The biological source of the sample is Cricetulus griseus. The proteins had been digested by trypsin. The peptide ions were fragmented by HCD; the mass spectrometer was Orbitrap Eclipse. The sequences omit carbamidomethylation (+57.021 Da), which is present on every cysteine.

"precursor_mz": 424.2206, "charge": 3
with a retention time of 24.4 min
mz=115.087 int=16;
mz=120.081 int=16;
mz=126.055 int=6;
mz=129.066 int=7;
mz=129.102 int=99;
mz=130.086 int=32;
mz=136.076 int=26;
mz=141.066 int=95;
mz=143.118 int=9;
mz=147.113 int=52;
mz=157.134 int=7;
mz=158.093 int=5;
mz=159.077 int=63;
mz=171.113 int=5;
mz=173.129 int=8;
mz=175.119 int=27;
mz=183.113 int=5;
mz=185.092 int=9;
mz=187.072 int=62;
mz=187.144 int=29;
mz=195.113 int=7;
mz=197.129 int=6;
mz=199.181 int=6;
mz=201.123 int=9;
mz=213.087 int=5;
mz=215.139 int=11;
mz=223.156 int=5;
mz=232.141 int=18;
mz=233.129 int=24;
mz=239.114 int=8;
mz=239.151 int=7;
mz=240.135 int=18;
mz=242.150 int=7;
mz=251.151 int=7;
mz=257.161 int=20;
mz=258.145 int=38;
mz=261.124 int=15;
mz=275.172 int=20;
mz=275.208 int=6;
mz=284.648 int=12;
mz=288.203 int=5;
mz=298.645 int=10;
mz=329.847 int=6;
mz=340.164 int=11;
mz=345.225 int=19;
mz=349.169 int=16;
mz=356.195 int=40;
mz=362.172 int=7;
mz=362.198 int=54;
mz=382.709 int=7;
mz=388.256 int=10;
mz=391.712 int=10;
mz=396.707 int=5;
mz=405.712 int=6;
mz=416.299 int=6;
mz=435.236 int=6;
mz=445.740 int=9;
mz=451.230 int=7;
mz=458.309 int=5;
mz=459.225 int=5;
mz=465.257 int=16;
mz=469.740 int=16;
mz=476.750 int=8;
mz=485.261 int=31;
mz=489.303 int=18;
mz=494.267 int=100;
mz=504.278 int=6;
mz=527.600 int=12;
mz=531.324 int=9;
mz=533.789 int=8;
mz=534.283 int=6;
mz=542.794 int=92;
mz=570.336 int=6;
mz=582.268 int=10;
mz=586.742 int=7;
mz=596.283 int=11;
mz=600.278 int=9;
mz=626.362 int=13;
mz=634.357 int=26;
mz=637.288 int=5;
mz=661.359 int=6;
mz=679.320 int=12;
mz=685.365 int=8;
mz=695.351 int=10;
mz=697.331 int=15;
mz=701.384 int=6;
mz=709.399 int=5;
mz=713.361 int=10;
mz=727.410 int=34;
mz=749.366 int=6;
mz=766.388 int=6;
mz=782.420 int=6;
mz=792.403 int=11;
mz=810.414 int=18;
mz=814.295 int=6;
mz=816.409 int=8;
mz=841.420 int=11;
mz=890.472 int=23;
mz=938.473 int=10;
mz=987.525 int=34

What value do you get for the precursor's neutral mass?
The m/z less the proton mass (1.00728), all multiplied by 3, is 1269.640 Da.

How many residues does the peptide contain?
It has 11 residues.

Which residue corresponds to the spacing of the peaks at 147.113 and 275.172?
The separation is 128.059, consistent with glutamine (Q) at residue mass 128.059.

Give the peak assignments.
147.113 y1 +K, 275.172 y2 +Q, 388.256 y3 +I, 489.303 y4 +T, 626.362 y5 +H, 727.410 y6 +T, 890.472 y7 +Y, 445.740 y7^2, 987.525 y8 +P, 494.267 y8^2, 329.847 y8^3, 542.794 y9^2 +P, 362.198 y9^3, 187.072 b2 +AD, 129.102 y1-18, 130.086 y1-17, 257.161 y2-18, 258.145 y2-17, 709.399 y6-18, 485.261 y8-18^2, 533.789 y9-18^2, 534.283 y9-17^2, 159.077 a2, 340.164 THT internal, 362.172 PYT internal, 459.225 PPYT internal, 596.283 PPYTH internal, 600.278 PYTHT internal, 697.331 PPYTHT internal, 713.361 PYTHTI internal, 136.076 immonium Y

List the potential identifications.
1) ADPPYTHTIQK	near certain